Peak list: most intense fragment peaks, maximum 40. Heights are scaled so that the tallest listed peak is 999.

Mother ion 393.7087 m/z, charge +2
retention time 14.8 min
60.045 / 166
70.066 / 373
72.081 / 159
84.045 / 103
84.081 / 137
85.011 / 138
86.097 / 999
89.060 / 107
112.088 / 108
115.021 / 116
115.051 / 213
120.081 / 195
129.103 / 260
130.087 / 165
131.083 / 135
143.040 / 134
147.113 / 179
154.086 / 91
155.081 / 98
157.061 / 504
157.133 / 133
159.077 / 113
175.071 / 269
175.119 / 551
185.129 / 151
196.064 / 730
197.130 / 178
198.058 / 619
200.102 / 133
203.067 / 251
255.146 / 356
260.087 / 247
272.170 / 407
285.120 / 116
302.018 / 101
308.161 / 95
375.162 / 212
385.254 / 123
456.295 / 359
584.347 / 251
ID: SDGAAIPR, probability 99%
Modified residues: none
Molecular formula: C32H55N11O12
Monoisotopic mass: 785.4032 Da
Precursor mass error: -0.4 ppm
Bond coverage: 6 of 7
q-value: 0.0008
Source protein: SLIT-ROBO Rho GTPase-activating protein 3 (Srgap3, Q812A2)
Residues: 858-865
Annotated peaks: 60.05 (a1) | 70.07 (imm. P) | 86.10 (imm. L/I) | 112.09 (imm. R-NH3) | 157.13 (int AI-CO) | 175.07 (a2) | 175.12 (y1) | 185.13 (int AI) | 200.10 (int GAA) | 203.07 (b2) | 255.15 (y2-NH3) | 260.09 (b3) | 272.17 (y2) | 385.25 (y3) | 456.30 (y4) | 584.35 (y6)

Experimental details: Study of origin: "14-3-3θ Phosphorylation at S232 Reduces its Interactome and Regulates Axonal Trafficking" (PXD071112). The analysed material came from Mus musculus. Sample conditions: material: cerebral cortex; genotype: 14-3-3θ S232A knock-in; sex: female; time: 3 months of age; extract: anti-14-3-3θ immunoprecipitation. Enzyme used for proteolysis: trypsin. Which instrument and fragmentation? LTQ Orbitrap Velos and HCD.